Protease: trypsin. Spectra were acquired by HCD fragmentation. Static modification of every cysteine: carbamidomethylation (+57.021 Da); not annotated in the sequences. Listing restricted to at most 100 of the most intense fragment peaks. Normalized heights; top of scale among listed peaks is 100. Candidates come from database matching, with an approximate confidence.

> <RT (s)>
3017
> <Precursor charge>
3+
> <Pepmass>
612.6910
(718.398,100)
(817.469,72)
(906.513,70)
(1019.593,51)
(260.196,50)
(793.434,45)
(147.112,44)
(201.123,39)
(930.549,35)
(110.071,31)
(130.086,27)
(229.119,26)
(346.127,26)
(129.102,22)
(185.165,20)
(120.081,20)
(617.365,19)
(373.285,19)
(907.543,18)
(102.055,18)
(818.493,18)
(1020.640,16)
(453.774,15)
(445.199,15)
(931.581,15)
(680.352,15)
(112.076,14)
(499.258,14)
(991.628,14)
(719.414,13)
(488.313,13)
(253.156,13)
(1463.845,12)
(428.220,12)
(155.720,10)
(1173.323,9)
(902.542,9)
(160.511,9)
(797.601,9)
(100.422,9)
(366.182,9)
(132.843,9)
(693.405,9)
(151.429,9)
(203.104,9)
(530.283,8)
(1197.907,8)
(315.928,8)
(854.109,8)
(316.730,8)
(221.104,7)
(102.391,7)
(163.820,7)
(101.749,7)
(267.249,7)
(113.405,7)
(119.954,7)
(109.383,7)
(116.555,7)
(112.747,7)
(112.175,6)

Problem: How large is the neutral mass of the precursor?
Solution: 1835.051 Da, i.e. (m/z − 1.00728) × 3.

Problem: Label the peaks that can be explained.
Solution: {"y1+": 147.112, "y2+": 260.196, "y3+": 373.285, "y4+": 488.313, "y6+": 718.398, "y7+": 817.469, "y8+": 930.549, "b2+": 229.119, "b3+": 366.182, "b6+": 680.352, "b7+": 793.434, "b8+": 906.513, "b9+": 1019.593, "y1-H2O+": 129.102, "y1-NH3+": 130.086, "a2+": 201.123, "TED internal": 346.127, "imm. E": 102.055, "imm. H": 110.071}

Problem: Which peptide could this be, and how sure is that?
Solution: VEHSRALLLVTEDILK
Reliability: 99%
Runners-up: none found

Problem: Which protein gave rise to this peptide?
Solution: Glycine N-acyltransferase-like protein 1 (GLYATL1, Q969I3), residues 125 to 140.

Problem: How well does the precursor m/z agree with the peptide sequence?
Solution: Error in ppm: -0.3 (calculated m/z 612.6912).

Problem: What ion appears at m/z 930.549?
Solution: What appears at m/z 930.549 is y8+, namely the last 8 residues (LVTEDILK), charge 1+.

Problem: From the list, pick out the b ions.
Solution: b2, b3, b6, b7, b8 and b9.